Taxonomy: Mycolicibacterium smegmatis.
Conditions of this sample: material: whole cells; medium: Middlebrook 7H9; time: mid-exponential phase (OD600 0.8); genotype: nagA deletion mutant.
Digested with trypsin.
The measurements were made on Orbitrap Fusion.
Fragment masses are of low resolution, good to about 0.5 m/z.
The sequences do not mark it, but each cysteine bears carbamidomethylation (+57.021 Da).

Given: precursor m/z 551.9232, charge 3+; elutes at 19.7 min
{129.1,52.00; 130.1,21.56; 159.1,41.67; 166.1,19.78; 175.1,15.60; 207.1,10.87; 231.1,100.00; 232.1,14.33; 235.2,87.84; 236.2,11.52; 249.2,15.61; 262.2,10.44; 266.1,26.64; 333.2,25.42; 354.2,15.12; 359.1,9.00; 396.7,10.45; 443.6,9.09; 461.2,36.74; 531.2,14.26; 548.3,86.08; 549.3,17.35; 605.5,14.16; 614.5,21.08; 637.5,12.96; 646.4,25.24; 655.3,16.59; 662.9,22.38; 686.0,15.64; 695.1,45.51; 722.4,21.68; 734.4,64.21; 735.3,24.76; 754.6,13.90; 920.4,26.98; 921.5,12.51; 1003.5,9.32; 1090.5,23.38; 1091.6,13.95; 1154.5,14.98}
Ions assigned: y1 175.1, y2 262.2, y3 333.2, y4 461.2, y4(2+) 231.1, y5 548.3, y6 734.4, y10 1154.5, y11(2+) 646.4, y12(2+) 695.1, b2 266.1, b7(2+) 396.7, y11-H2O(2+) 637.5, y12-H2O(2+) 686.0, b2-NH3 249.2, y8 or b8 920.4, imm(W) 159.1, y5+i 549.3, y6+i 735.3
Candidate: KHPHSM(+15.99)GEWSQASR
Certainty: near certain, 99%
Modifications: oxidation on M6
Monoisotopic mass: 1652.7478 Da
Mass error: -0.0 ppm
Source protein: Isocitrate dehydrogenase [NADP] (MSMEG_1654, A0QSZ3)
Position in protein: 159-172
Taxon: Mycolicibacterium smegmatis
Observed mass: 1652.748 Da
Order not fixed by the main ion series: K1-H2, S5-G7